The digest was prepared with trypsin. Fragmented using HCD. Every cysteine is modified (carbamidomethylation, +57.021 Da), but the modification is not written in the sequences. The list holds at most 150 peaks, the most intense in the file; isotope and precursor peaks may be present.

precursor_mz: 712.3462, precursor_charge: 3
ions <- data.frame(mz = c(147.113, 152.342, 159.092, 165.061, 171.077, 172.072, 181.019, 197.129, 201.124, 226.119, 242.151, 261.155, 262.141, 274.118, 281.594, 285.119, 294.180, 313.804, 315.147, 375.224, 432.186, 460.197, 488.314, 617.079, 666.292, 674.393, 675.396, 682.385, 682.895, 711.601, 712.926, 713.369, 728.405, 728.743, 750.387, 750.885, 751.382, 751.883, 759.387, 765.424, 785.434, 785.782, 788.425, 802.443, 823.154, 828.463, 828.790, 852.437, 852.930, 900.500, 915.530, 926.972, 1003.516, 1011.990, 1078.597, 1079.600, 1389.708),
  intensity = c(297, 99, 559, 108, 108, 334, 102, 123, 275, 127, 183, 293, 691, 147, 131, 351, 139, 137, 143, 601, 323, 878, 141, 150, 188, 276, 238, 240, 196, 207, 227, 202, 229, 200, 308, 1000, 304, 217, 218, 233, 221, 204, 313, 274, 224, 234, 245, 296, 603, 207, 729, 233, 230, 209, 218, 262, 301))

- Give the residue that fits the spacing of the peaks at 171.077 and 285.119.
  The match is asparagine (N): gap 114.042, residue mass 114.043.

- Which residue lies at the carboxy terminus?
  It is lysine (K).

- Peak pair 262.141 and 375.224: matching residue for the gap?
  The peaks are 113.083 apart, matching leucine or isoleucine (L/I) with residue mass 113.084.

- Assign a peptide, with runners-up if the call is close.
  [Acetyl]-AGNFWQSSHYLQWILDK - 0.90

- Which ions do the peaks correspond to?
  y12-NH3^2+ (750.885), y7 (915.530), y2 (262.141), y3 (375.224), W immonium (159.092), b3 (285.119), int(GN) (172.072), b4 (432.186), y12-H2O^2+ (750.387), y12-NH3^2+ iso1 (751.382), y11 (1389.708), y1 (147.113), y13^2+ (852.437), y5 (674.393), y6 (802.443), y8 iso1 (1079.600), y5 iso1 (675.396), y6-NH3 (785.434), y12^2+ (759.387), y8 (1078.597), y12-NH3^2+ iso2 (751.883), int(LQ) (242.151), int(WQ) (315.147), y4 (488.314), b2 (171.077)

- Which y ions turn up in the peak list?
  y1, y2, y3, y4, y5, y6, y7, y8, y11, y12 and y13.

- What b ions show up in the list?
  b2, b3 and b4.

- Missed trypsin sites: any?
  No.

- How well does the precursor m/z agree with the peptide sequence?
  Against the calculated m/z of 712.3497, the error is -4.9 ppm.